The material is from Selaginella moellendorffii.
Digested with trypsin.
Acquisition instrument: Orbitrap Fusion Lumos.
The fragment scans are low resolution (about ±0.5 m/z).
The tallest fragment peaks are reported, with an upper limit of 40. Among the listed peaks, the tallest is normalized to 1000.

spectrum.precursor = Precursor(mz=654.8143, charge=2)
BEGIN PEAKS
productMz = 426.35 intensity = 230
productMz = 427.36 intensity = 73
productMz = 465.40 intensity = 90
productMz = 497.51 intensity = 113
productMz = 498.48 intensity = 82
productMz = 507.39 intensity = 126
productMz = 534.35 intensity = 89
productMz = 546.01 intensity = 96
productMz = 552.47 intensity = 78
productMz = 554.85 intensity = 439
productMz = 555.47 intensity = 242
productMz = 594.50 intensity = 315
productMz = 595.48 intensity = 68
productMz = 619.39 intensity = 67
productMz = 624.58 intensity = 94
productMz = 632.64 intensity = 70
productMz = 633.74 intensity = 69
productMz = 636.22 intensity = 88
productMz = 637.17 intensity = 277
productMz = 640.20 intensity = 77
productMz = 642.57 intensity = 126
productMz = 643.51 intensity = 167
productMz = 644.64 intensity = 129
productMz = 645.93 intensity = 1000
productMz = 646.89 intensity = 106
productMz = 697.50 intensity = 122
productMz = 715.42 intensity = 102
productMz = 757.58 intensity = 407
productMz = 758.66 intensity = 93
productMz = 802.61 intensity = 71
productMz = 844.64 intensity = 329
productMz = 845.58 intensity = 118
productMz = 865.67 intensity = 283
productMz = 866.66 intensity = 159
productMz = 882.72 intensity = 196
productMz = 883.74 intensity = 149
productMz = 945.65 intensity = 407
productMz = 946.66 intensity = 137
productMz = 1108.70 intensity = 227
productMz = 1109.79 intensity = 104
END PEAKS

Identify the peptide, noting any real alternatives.
SLYTSYSFQGR
Probability: 0.99

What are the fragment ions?
b4 = 465.40 | y4 = 507.39 | b5-18 = 534.35 | b5 = 552.47 | y9^2+ = 554.85 | y5 = 594.50 | y5 isotope = 595.48 | precursor-18^2+ = 645.93 | b6-18 = 697.50 | b6 = 715.42 | y6 = 757.58 | y6 isotope = 758.66 | b7 = 802.61 | y7 = 844.64 | y7 isotope = 845.58 | y8 = 945.65 | y8 isotope = 946.66 | y9 = 1108.70 | y9 isotope = 1109.79

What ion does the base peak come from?
The ion precursor-18^2+ accounts for m/z 645.93: the whole peptide after loss of water.

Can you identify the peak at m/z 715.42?
The ion b6 accounts for m/z 715.42: the first 6 residues (SLYTSY), charge 1+.